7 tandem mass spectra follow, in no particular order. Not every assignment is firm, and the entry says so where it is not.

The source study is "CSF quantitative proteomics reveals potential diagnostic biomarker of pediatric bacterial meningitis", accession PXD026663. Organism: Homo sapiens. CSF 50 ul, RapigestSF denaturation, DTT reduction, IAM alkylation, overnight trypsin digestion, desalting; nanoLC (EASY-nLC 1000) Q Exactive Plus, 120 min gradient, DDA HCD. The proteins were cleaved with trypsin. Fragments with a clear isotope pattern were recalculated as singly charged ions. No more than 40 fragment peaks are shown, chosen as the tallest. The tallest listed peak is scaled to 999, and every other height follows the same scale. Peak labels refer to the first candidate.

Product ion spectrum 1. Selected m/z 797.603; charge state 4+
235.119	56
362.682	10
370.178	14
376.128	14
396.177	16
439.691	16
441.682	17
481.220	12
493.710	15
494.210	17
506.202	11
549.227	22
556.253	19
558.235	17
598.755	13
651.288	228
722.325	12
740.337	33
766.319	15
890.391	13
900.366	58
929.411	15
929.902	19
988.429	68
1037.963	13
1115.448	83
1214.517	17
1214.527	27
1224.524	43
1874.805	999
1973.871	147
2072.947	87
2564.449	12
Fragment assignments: 651.288 [y6] | 766.319 [y7 +N(deam)] | 1874.805 [y16] | 1973.871 [y17 +V] | 2072.947 [y18 +V] | 1224.524 [y21++ +C(cam)SQ] | 235.119 [b2 +HP] | 556.253 [b5 +YTG] | 740.337 [b7 +PS] | 900.366 [b8 +C(cam)] | 494.210 [b9++ +S] | 1115.448 [b10 +Q] | 558.235 [b10++] | 1214.527 [b11 +V] | 506.202 [y4-NH3] | 481.220 [b4-H2O] | 722.325 [b7-H2O] | 441.682 [b8-H2O++] | 549.227 [b10-H2O++] | 598.755 [b11-H2O++] | 376.128 [internal C(cam)SQ]
Ranked matches:
1. HPYTGPSC(cam)SQVVPVC(cam)RPNPC(cam)QN(deam)GATC(cam)SR [90%]
PTMs: carbamidomethylation on C8, carbamidomethylation on C15, carbamidomethylation on C20, deamidation on N22 and carbamidomethylation on C26
Cleavages seen: 10 of 27
Observed mass: 3186.383 Da

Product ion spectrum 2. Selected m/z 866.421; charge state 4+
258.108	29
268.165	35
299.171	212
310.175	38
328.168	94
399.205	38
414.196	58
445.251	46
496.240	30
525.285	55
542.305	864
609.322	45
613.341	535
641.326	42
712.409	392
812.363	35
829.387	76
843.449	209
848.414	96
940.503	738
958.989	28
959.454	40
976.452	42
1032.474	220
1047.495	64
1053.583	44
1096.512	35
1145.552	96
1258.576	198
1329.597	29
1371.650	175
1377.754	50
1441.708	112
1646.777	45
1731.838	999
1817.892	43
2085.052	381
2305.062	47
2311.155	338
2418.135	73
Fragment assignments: no assignments
Ranked matches: no reliable match
Observed mass: 3461.655 Da

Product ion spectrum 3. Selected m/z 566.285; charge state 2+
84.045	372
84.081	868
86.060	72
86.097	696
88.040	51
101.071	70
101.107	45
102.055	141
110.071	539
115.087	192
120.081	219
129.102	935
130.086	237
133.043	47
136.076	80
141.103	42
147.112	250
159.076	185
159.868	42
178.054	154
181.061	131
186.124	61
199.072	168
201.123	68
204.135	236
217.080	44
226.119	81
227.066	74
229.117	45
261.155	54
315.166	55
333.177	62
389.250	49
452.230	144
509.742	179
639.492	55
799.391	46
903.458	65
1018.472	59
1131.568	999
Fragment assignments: 147.112 [y1 +K] | 204.135 [y2 +G] | 333.177 [y3 +E] | 903.458 [y7] | 452.230 [y7++] | 1018.472 [y8 +D] | 509.742 [y8++] | 229.117 [b2 +LD] | 799.391 [b6] | 129.102 [y1-H2O] | 130.086 [y1-NH3] | 186.124 [y2-H2O] | 315.166 [y3-H2O] | 201.123 [a2] | 1131.568 [p] | 84.045 [imm E-H2O] | 84.081 [imm K-NH3] | 86.097 [imm L/I] | 88.040 [imm D] | 101.107 [imm K] | 102.055 [imm E]
Ranked matches:
1. LDE(cam)LRDEGK [40%]
2. LDELRD(cam)EGK [35%]
Observed mass: 1130.555 Da

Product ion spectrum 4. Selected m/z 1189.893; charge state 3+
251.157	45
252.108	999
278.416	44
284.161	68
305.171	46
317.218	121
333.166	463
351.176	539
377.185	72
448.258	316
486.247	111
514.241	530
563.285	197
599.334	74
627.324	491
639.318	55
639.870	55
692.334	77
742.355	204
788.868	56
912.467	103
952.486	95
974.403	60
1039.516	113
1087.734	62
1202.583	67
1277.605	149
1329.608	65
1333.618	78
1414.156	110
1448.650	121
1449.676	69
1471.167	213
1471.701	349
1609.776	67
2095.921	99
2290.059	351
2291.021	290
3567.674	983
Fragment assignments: 317.218 [y3 +GLK] | 448.258 [y4 +M] | 563.285 [y5 +D] | 692.334 [y6 +E] | 952.486 [y8 +FL] | 1039.516 [y9 +S] | 1202.583 [y10 +Y] | 1333.618 [y11 +M] | 1448.650 [y12 +D] | 788.868 [y13++ +K] | 2291.021 [y20] | 1471.167 [y26++] | 252.108 [b2 +HN] | 351.176 [b3 +V] | 514.241 [b4 +Y] | 627.324 [b5 +I] | 742.355 [b6 +N(deam)] | 912.467 [b8 +GI] | 1277.605 [b11 +TYT] | 639.318 [b11++] | 333.166 [b3-H2O] | 486.247 [a4] | 599.334 [a5] | 3567.674 [p] | 284.161 [internal PVS]
Ranked matches:
1. HNVYIN(deam)GITYTPVSSTNEKDMYSFLEDMGLK [98%]
PTMs: deamidation on N6
Cleavages seen: 17 of 30
Observed mass: 3566.657 Da

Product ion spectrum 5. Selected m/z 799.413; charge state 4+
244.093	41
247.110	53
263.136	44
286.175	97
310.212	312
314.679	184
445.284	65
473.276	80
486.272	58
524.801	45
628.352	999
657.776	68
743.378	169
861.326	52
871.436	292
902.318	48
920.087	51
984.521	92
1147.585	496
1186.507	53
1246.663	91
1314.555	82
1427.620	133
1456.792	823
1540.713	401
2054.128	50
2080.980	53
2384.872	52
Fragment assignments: 628.352 [y5] | 314.679 [y5++] | 743.378 [y6 +D] | 871.436 [y7 +Q] | 984.521 [y8 +I] | 1147.585 [y9 +Y] | 1246.663 [y10 +V] | 1456.792 [y12 +PL] | 486.272 [y12+++] | 286.175 [b3 +VVS] | 244.093 [internal EN] | 310.212 [internal PLV] | 473.276 [internal PLVY]
Ranked matches:
1. VVSMDENFHPLNELIPLVYIQDPK(cam)GNR [35%]
Observed mass: 3193.623 Da

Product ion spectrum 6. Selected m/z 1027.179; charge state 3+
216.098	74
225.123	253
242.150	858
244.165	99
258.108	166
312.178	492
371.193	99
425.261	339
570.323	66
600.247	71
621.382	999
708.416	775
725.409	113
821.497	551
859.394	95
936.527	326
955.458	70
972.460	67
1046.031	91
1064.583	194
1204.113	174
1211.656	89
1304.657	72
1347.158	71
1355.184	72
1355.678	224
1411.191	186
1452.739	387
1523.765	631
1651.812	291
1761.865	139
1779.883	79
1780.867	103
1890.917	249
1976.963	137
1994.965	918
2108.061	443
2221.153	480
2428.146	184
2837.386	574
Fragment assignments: 312.178 [y2 +HR] | 425.261 [y3 +I] | 621.382 [y5 +PV] | 708.416 [y6 +S] | 821.497 [y7 +L] | 936.527 [y8 +D] | 1064.583 [y9 +Q] | 1211.656 [y10 +F] | 1452.739 [y13 +D(-h2o)GS] | 1523.765 [y14 +A] | 1651.812 [y15 +Q] | 1779.883 [y16 +Q] | 1994.965 [y18 +SQ] | 2108.061 [y19 +L] | 2221.153 [y20 +L] | 1204.113 [y21++ +W] | 1304.657 [y23++ +SN] | 1355.184 [y24++ +T] | 242.150 [b2 +LQ] | 371.193 [b3 +E] | 859.394 [b7] | 1761.865 [y16-H2O] | 1890.917 [y17-NH3] | 1976.963 [y18-H2O] | 1046.031 [y19-NH3++] | 1411.191 [y25-NH3++] | 225.123 [b2-NH3] | 955.458 [b8-NH3] | 216.098 [internal SQ] | 258.108 [internal QE] | 1355.678 [y24++ isotope]
Ranked matches:
1. LQETSNWLLSQQQAD(-h2o)GSFQDLSPVIHR [70%]
2. LQETSNWLLSQQQADGS(-h2o)FQDLSPVIHR [15%]
Observed mass: 3078.515 Da

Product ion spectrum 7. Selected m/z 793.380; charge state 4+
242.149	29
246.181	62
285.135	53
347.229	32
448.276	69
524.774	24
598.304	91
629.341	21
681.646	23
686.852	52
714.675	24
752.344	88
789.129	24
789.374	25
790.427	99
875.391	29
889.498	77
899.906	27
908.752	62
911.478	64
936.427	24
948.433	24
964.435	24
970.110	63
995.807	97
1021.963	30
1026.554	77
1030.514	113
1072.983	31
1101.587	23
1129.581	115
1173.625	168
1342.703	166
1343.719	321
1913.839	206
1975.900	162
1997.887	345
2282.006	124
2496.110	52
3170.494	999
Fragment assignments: 246.181 [y2 +VK] | 347.229 [y3 +T] | 448.276 [y4 +T] | 790.427 [y7 +DQV] | 889.498 [y8 +V] | 1026.554 [y9 +H] | 1173.625 [y10 +F] | 899.906 [y15++] | 1913.839 [y16 +D] | 995.807 [y24+++] | 1030.514 [b8] | 1129.581 [b9 +V] | 629.341 [b10++ +K] | 686.852 [b11++ +D] | 1997.887 [b16] | 1072.983 [b17++ +F] | 2282.006 [b18 +H] | 2496.110 [b20 +VD] | 875.391 [b21+++ +Q] | 1101.587 [a9] | 789.129 [p-NH3++++] | 3170.494 [p] | 285.135 [internal FH] | 789.374 [p-NH3++++ isotope]
Ranked matches:
1. GKWERPFEVKDTEEEDFHVDQVTTVK plus a sodium ion in place of a proton (+21.982 Da), site not determined [90%]
Observed mass: 3169.491 Da